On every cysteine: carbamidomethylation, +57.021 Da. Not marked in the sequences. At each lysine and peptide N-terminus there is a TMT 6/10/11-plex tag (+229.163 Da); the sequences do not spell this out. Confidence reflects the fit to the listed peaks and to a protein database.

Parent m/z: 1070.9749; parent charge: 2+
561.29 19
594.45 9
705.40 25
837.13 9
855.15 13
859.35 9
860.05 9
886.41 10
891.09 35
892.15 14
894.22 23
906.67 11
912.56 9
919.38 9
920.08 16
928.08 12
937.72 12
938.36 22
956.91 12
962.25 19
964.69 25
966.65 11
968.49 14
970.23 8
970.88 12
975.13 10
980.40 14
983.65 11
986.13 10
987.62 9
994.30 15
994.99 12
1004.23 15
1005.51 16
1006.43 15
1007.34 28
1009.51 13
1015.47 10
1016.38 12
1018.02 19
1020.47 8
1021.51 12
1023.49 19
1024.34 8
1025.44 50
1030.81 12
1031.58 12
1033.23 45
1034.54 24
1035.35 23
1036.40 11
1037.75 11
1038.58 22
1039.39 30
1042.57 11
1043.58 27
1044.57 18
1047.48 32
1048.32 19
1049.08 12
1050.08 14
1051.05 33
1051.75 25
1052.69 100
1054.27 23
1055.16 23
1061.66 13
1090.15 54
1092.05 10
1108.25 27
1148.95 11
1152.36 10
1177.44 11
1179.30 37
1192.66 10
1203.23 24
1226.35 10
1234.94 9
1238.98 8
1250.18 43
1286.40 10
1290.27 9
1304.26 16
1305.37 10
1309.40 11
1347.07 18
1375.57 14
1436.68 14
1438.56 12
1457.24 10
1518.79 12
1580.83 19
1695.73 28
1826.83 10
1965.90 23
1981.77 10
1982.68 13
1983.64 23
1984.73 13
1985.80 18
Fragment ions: 837.13 b5, 891.09 y7, 892.15 y7 13C, 920.08 b6-18, 938.36 b6, 962.25 y8, 1033.23 y9, 1051.05 b7, 1061.66 precursor-18^2, 1090.15 y10, 1108.25 b8, 1179.30 b9, 1203.23 y11, 1250.18 b10, 1286.40 y12-18, 1304.26 y12, 1305.37 y12 13C, 1375.57 y13
Assignment: SECCATLGAAWGSPCER
P(correct): 99%
PTMs: only the fixed ones | Theoretical neutral mass: 2139.9339 Da | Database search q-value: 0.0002 | Observed mass: 2139.935 Da | Residues whose order the peaks leave open: S1-C4, W11-R17

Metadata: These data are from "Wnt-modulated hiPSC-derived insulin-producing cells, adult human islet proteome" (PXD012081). Sample: Homo sapiens. Conditions of this sample: run type: fraction series; material: hiPSC-derived pancreatic endocrine cells and adult pancreatic islets (mixed in TMT pool); extract: basic pH reversed-phase peptide fraction. The enzyme used for digestion was trypsin. MS/MS on Orbitrap Fusion, fragmentation by CID. Expect fragment mass errors of up to 0.5 m/z.